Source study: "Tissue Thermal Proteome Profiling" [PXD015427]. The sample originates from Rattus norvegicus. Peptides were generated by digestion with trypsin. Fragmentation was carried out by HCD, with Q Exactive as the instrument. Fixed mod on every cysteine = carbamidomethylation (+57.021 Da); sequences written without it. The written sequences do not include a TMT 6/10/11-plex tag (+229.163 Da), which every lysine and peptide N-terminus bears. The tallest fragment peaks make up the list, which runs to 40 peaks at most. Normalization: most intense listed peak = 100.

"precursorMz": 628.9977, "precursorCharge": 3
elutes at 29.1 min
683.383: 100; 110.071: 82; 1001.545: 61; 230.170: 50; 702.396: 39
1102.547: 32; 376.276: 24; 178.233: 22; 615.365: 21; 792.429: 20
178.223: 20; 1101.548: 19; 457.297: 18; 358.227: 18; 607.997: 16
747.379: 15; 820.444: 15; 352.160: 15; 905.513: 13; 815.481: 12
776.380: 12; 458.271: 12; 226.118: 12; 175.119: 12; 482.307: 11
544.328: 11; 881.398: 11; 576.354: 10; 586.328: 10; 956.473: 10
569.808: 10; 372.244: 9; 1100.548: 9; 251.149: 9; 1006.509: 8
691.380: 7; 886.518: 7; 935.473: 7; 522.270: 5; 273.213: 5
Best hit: QVSASLADHPQLSM(ox)R
Probability correct: 99%
Modified residues: oxidation on M14
Elemental formula: C76[13C]4H134N23[15N]O26S
Precursor mass error: -0.7 ppm
Bonds covered: 11 of 14
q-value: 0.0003
Source protein: Sex hormone-binding globulin (Shbg, P08689)
Location: 156-170
Species: Rattus norvegicus
Order taken from the database: P10-Q11, L12-M14
Annotation: immonium H at 110.071; y1 at 175.119; whole tag at 230.170; b1 at 358.227; b2 at 457.297; y4-CH4SO at 458.271; y4 at 522.270; b3 at 544.328; b9++ at 569.808; y5-CH4SO at 586.328; b4 at 615.365; y6-CH4SO at 683.383; b5 at 702.396; y6 at 747.379; b6 at 815.481; y7-CH4SO at 820.444; b7 at 886.518; y8-CH4SO at 935.473; b8 at 1001.545; y9-CH4SO at 1006.509